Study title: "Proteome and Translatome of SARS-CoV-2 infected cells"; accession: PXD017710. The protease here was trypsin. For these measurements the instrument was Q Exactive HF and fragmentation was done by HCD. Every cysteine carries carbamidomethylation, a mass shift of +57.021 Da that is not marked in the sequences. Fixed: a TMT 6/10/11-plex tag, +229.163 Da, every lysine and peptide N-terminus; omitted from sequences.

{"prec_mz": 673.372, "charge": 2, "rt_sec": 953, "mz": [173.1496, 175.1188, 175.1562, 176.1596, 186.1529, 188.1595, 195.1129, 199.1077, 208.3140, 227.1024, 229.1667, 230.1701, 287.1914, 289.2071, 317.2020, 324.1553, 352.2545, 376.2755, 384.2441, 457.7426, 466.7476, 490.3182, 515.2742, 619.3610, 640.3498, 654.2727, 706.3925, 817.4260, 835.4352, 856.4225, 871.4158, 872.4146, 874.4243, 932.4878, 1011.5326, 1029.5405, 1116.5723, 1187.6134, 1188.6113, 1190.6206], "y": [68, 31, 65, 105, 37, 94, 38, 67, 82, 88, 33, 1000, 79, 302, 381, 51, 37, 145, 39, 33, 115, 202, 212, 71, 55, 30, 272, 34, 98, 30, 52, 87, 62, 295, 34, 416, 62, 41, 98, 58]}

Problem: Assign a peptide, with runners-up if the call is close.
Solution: SPPESENK
Probability correct: 99%

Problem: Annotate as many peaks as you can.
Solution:
mz,ion
195.1129,internal PP
199.1077,internal PE-28
227.1024,internal PE
230.1701,tag ion
289.2071,a1
317.2020,b1
324.1553,internal PPE
376.2755,y1
457.7426,y6-18^2
466.7476,y6^2
490.3182,y2
515.2742,y7^2
619.3610,y3
640.3498,b4
654.2727,internal PPESEN
706.3925,y4
817.4260,y5-18
835.4352,y5
856.4225,b6
932.4878,y6
1011.5326,y7-18
1029.5405,y7